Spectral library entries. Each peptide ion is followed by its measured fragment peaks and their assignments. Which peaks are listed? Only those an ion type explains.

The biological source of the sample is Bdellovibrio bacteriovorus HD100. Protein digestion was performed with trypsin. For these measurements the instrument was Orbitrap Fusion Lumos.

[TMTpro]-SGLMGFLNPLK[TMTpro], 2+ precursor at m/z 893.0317
305.214[29] [intact tag]; 392.246[16] [b1]
449.273[8] [b2]; 451.320[64] [y1]
534.354[11] [a3]; 562.351[22] [b3]
564.403[9] [y2]; 661.456[100] [y3]
693.392[32] [b4]; 750.413[32] [b5]
775.497[37] [y4]; 869.485[19] [a6]
884.030[13] [prec-18^2+]; 884.525[18] [prec-17^2+]
888.586[13] [y5]; 897.483[49] [b6]
1010.565[24] [b7]; 1092.678[14] [y7]
1096.619[13] [a8]; 1124.609[63] [b8]
1334.746[14] [b10]
Match confidence: high

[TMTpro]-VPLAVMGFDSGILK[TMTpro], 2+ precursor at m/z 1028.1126
305.214[15] [intact tag]; 376.286[34] [a1]
381.249[8] [internal PLAV]; 404.282[100] [b1]
451.319[20] [y1]; 564.404[18] [y2]
614.419[8] [b3]; 685.455[16] [b4]
821.544[14] [y5]; 936.573[10] [y6]
1140.656[19] [y8]; 1271.699[15] [y9]
1441.813[8] [y11]; 1651.933[30] [y13]
Match confidence: high